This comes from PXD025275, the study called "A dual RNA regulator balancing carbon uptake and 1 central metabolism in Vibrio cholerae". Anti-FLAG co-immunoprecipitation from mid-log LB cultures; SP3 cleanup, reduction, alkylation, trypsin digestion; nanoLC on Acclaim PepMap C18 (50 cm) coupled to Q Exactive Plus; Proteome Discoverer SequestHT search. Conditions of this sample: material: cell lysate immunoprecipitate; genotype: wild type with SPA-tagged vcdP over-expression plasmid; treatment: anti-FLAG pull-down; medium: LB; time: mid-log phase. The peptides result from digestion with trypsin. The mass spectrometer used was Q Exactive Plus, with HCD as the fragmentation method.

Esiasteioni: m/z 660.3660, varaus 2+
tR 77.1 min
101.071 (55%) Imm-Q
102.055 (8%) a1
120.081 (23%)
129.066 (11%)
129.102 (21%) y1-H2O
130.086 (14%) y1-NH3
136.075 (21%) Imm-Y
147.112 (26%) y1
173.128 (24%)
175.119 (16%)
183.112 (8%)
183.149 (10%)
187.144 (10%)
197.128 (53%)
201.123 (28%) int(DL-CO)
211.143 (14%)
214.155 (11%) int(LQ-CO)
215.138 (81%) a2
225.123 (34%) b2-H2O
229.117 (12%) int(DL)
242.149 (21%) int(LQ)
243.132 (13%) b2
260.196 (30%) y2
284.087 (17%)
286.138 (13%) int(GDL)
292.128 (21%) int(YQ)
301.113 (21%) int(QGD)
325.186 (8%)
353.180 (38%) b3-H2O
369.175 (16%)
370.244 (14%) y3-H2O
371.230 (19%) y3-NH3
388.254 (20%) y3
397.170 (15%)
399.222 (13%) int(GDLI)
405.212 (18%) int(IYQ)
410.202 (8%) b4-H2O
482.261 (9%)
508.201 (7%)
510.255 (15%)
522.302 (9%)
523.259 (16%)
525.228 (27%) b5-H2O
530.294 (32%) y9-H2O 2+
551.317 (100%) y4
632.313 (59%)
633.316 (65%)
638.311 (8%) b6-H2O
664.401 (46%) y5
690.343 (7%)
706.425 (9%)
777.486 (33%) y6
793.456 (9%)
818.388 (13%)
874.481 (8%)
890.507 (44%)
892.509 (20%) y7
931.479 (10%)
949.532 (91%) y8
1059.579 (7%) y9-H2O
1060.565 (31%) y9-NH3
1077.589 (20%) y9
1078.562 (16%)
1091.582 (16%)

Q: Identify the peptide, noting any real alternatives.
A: ELQGDLIYQLK, probability 0.99

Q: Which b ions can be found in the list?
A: b2.